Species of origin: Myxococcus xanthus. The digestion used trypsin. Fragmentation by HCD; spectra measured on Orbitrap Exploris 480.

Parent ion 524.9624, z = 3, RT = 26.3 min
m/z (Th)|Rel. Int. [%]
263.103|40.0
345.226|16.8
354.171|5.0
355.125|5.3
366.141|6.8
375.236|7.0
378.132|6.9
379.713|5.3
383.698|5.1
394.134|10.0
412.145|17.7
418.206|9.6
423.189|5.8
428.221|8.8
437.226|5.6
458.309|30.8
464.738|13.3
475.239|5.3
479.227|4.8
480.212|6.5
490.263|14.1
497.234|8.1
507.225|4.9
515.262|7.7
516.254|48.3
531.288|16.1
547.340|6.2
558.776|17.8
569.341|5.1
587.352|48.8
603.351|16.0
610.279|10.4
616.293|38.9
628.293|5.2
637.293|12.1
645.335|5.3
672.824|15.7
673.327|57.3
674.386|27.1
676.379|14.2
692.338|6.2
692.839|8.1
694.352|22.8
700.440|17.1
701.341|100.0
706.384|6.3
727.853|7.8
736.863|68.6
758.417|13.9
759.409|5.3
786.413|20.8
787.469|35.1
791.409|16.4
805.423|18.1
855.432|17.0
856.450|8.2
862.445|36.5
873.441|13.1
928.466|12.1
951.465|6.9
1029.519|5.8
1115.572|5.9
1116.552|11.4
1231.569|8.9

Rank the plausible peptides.
VRDTGSGISLELLGR 99%

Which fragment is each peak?
345.23,y3
428.22,b9-18^2
437.23,b9^2
458.31,y4
569.34,y5-18
587.35,y5
645.34,a7
673.33,b7
700.44,y6
758.42,a8
786.41,b8
787.47,y7
855.43,b9-18
873.44,b9
1115.57,b11

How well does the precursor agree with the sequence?
The calculated m/z comes out at 524.9616, for an error of +1.4 ppm.

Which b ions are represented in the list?
b7, b8, b9 and b11.

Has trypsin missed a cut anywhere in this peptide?
Cleavage was missed after R2, for a total of 1.

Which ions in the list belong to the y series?
y3, y4, y5, y6 and y7.